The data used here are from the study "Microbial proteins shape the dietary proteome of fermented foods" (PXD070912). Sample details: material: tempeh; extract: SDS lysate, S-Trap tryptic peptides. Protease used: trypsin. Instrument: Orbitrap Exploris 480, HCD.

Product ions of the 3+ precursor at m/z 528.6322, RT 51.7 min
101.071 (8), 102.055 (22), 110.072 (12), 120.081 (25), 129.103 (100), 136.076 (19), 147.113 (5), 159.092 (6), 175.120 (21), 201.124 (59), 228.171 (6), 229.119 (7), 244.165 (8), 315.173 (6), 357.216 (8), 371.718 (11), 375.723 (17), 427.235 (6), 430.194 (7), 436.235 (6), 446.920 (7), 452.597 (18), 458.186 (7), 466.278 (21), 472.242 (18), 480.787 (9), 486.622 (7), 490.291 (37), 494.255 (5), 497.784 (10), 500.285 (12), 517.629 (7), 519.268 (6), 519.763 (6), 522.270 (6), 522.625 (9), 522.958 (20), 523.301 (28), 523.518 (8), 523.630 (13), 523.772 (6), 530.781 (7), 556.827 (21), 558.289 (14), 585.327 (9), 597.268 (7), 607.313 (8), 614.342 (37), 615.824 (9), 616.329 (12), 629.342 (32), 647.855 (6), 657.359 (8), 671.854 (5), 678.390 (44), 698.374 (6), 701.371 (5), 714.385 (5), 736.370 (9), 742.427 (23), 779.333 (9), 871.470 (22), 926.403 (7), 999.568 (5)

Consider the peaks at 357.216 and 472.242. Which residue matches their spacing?
Between the peaks lies a gap of 115.026, matching aspartate (D), for which the residue mass is 115.027.

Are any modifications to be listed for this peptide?
No, nothing to report.

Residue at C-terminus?
R, that is, arginine.

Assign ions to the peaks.
y1	175.120
y3	466.278
y4	629.342
y4(2+)	315.173
y5	742.427
y5(2+)	371.718
y6	871.470
y6(2+)	436.235
y7	999.568
y7(2+)	500.285
y8(2+)	556.827
y9(2+)	614.342
y10(2+)	678.390
y10(3+)	452.597
y11(3+)	490.291
b2	229.119
b3	357.216
b4	472.242
b5	585.327
y6-H2O(2+)	427.235
a2	201.124
precursor-H2O(3+)	522.625
precursor-NH3(3+)	522.958
imm. E	102.055
imm. Y	136.076

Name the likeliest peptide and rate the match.
DLKDIKELYYKR
Estimated confidence: confident, 99%